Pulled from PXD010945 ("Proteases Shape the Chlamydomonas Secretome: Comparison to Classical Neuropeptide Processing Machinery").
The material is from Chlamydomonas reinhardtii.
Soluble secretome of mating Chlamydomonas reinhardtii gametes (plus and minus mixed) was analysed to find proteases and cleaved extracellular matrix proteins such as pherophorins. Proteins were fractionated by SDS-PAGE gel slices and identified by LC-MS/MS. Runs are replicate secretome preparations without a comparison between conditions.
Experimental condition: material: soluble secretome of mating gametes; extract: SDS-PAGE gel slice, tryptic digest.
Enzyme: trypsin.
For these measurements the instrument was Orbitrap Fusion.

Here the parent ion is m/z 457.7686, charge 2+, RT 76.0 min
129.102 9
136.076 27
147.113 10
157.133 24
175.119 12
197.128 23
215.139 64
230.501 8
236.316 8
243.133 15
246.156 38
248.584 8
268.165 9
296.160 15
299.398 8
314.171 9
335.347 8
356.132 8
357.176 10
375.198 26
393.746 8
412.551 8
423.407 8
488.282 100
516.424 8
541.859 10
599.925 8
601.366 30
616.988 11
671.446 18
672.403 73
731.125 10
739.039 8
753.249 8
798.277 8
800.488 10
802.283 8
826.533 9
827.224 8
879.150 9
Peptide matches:
1. ELAILEAR (confidence 0.99)
Calculated monoisotopic mass: 913.5233 Da
Error: -0.7 ppm
Bond coverage: 6 of 7
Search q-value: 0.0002
Protein: Central pair complex 1 (CPC1, Q6J4H1)
Protein's organism: Chlamydomonas reinhardtii
Neutral mass: 913.523 Da
Explained peaks:
175.119 y1
215.139 a2
243.133 b2
246.156 y2
296.160 b3-H2O
314.171 b3
375.198 y3
488.282 y4
601.366 y5
672.403 y6